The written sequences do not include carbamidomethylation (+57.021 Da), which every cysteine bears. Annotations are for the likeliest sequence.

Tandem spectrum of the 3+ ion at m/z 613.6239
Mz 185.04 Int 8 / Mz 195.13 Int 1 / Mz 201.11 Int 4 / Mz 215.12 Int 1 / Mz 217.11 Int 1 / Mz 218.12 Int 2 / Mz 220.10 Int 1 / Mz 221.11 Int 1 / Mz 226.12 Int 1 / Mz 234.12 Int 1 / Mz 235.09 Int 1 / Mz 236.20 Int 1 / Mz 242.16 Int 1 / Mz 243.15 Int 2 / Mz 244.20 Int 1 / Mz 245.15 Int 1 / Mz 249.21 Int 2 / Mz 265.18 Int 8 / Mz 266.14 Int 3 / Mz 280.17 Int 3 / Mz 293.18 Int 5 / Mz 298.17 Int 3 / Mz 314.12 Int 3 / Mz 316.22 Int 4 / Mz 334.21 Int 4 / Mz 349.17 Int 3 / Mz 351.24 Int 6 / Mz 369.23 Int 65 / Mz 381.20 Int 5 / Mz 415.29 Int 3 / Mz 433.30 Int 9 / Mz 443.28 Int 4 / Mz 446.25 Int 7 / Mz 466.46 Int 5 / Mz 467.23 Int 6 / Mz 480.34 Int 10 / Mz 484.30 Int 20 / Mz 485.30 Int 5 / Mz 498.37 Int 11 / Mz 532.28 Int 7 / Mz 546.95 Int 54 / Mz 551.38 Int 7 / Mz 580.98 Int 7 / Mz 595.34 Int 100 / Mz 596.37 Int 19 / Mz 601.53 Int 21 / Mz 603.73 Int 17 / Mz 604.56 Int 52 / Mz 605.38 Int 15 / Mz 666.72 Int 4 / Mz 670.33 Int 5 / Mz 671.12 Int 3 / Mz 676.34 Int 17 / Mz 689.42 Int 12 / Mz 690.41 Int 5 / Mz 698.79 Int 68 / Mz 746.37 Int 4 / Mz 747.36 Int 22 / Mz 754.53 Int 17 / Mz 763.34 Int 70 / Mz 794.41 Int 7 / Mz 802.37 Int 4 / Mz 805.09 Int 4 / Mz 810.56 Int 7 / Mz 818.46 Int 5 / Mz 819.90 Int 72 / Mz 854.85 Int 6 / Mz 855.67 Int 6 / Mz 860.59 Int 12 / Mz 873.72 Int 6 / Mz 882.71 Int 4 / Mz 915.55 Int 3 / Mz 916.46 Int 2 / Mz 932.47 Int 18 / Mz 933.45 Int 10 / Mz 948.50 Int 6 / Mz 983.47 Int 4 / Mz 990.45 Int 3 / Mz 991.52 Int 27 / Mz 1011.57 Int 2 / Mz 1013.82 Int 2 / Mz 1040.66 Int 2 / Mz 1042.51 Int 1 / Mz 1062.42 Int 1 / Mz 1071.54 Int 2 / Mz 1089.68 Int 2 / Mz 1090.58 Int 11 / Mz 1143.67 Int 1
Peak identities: 185.04 = y1 +R(+10); 446.25 = y8^2; 532.28 = y10^2 +GD; 670.33 = y12^2 +EM(ox); 698.79 = y13^2 +G; 763.34 = y14^2 +E; 819.90 = y15^2 +I; 546.95 = y15^3; 201.11 = b2 +AE; 314.12 = b3 +I; 443.28 = b4 +E; 948.50 = b9; 480.34 = y4-NH3; 754.53 = y14-H2O^2
Peptide: AEIEGEM(ox)GDTHVGLQAR(+10) (confident)
Elemental formula: C68[13C]6H121N19[15N]4O29S
Calculated monoisotopic mass: 1837.8504 Da
Intensity explained: 34%
Cleavages seen: 7 of 16
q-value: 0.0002
Precursor neutral mass: 1837.850 Da
Order taken from the database: A1-E2, E6-M7, G8-D9, T10-A16

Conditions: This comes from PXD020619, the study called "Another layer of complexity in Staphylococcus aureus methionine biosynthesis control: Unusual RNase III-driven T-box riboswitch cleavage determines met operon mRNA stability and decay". This sample is of Staphylococcus aureus subsp. aureus str. Newman origin. Conditions of this sample: strain: Newman; material: cells; medium: chemically defined medium without methionine; treatment: methionine addition after methionine deprivation; dose: 10 mM methionine. The digestion used trypsin. Expect fragment mass errors of up to 0.5 m/z.